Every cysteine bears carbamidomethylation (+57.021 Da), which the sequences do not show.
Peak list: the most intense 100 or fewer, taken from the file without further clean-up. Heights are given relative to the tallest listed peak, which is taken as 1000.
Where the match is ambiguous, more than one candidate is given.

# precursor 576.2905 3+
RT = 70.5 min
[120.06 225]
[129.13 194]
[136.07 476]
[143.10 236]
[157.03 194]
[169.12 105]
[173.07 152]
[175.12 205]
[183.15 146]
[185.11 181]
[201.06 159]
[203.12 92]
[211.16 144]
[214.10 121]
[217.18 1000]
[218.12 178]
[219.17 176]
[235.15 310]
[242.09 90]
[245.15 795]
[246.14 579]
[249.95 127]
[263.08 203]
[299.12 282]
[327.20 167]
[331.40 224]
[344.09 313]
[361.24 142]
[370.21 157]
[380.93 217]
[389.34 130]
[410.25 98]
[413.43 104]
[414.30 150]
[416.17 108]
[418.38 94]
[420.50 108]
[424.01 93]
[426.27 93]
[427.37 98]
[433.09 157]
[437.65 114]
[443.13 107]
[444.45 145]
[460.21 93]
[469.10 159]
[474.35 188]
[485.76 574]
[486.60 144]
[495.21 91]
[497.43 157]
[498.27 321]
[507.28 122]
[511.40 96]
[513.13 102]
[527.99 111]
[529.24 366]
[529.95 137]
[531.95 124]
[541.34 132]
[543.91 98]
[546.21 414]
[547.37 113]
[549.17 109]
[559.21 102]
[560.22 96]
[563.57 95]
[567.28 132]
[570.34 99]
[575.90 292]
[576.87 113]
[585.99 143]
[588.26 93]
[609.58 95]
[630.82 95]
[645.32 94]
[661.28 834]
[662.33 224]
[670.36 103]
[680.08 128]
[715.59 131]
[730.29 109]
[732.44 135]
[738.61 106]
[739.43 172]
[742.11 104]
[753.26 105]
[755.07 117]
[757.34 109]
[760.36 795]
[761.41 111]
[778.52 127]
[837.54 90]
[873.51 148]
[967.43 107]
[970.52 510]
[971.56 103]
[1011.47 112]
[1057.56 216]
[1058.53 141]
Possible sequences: {"PFVYYSPIVYHDAR": 0.99}
Chemical formula: C84H115N19O21 | Calculated monoisotopic mass: 1725.8515 Da | Precursor mass error: -1.1 ppm | Explained intensity: 43% | Neutral mass: 1725.850 Da | Order not shown by the fragments: P1-F2, V3-Y4
Fragment annotation:
  120.06 F immonium
  136.07 Y immonium
  175.12 y1
  217.18 a2
  245.15 b2
  246.14 y2
  361.24 y3
  485.76 y8^2
  498.27 y4
  507.28 b4
  529.24 y9^2
  661.28 y5
  662.33 y5+i
  670.36 b5
  742.11 y12^2
  757.34 b6
  760.36 y6
  761.41 y6+i
  873.51 y7
  967.43 b8
  970.52 y8
  971.56 y8+i
  1057.56 y9
  1058.53 y9+i

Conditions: Organisms in this study: Rhizobium sp. Leaf68 and Sphingomonas sp. Leaf257. Digestion: trypsin. The instrument in this experiment was Orbitrap Fusion; ions were fragmented by HCD. Fragment masses are of low resolution, good to about 0.5 m/z.